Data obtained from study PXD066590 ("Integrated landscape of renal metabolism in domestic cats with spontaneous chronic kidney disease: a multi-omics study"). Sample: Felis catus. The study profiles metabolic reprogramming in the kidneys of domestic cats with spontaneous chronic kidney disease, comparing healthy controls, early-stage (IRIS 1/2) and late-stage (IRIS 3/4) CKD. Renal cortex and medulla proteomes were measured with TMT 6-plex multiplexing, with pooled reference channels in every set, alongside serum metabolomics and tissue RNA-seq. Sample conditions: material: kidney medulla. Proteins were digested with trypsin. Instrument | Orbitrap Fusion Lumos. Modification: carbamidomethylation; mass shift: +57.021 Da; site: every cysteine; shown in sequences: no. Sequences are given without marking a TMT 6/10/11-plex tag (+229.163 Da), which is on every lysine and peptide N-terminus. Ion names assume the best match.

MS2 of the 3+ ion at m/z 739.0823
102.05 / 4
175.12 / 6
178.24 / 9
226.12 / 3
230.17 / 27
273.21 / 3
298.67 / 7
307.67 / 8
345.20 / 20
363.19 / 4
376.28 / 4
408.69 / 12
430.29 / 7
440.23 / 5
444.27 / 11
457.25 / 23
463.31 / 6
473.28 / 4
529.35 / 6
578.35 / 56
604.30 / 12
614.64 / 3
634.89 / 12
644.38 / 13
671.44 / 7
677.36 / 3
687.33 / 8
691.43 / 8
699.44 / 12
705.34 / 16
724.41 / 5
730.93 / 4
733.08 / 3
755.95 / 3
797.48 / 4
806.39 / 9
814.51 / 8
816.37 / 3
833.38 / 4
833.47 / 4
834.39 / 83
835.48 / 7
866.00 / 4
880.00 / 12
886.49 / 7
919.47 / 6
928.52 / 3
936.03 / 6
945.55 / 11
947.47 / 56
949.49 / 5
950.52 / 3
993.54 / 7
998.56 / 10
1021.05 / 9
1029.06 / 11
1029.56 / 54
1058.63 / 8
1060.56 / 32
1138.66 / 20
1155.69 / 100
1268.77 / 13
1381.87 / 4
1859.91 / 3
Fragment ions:
175.12 y1 +R
457.25 y4 +PQG
814.51 y5 +K
945.55 y6 +M
473.28 y6++
1058.63 y7 +L
1155.69 y8 +P
578.35 y8++
1268.77 y9 +L
634.89 y9++
691.43 y10++ +L
755.95 y11++ +E
886.49 y13++ +CT
936.03 y14++ +V
345.20 b1 +D
444.27 b2 +V
604.30 b3 +C
705.34 b4 +T
834.39 b5 +E
947.47 b6 +L
1060.56 b7 +L
880.00 b11++
928.52 b12++ +P
440.23 y4-NH3
797.48 y5-NH3
1138.66 y8-NH3
687.33 b4-H2O
816.37 b5-H2O
806.39 a5
919.47 a6
733.08 precursor-H2O+++
226.12 internal-PQ
699.44 internal-PLMK
102.05 Imm-E
230.17 tag ion
Ranked matches:
* DVCTELLPLMKPQGR (near certain)
Elemental formula: C91[13C]8H169N23[15N]2O27S2
Monoisotopic mass: 2214.2270 Da
Share of listed intensity explained: 73%
Stretches of unproven order: Q13-G14